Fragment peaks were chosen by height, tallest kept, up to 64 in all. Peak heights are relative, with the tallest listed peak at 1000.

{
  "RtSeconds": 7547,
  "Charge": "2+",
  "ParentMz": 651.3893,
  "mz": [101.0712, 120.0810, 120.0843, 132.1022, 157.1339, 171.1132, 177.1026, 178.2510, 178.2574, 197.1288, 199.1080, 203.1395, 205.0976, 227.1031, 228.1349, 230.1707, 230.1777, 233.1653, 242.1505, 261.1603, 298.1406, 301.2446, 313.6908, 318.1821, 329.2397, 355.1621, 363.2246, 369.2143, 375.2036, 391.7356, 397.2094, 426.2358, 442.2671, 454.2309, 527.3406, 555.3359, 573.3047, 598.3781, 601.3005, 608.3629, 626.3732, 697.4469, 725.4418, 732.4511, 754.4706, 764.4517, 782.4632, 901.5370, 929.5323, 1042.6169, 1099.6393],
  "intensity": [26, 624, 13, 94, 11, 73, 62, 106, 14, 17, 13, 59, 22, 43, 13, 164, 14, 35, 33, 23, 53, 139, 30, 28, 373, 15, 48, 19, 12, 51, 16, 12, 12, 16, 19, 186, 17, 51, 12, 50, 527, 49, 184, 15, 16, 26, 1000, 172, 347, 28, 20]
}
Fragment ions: immonium F at 120.0810, y1 at 132.1022, int(AV) at 171.1132, int(GF-CO) at 177.1026, int(PE-CO) at 199.1080, y2 at 203.1395, int(GF) at 205.0976, int(PE) at 227.1031, int(AVG) at 228.1349, tag ion at 230.1707, int(FL-CO) at 233.1653, y3-H2O at 242.1505, int(FL) at 261.1603, int(PEA) at 298.1406, a1 at 301.2446, int(GFL) at 318.1821, b1 at 329.2397, int(AVGF) at 375.2036, int(PEAV) at 397.2094, int(PEAVG) at 454.2309, a3 at 527.3406, b3 at 555.3359, a4 at 598.3781, int(PEAVGF) at 601.3005, b4-H2O at 608.3629, b4 at 626.3732, a5 at 697.4469, b5 at 725.4418, a6 at 754.4706, b6-H2O at 764.4517, b6 at 782.4632, a7 at 901.5370, b7 at 929.5323, b8 at 1042.6169, b9 at 1099.6393
Proposed peptide: [+229.1629]-VPEAVGFLGAL
ID confidence: firm
Molecular formula: C59[13C]4H101N12[15N]O16 | Bond coverage: 9 of 10 | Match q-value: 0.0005 | Neutral mass: 1300.764 Da | Cleavage: one end was not made by the enzyme

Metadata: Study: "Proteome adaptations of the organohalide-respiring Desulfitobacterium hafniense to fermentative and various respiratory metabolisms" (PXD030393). Species sampled: Desulfitobacterium hafniense DCB-2. Protein cleavage by trypsin. The instrument was Orbitrap Fusion Lumos, and the fragmentation method was HCD.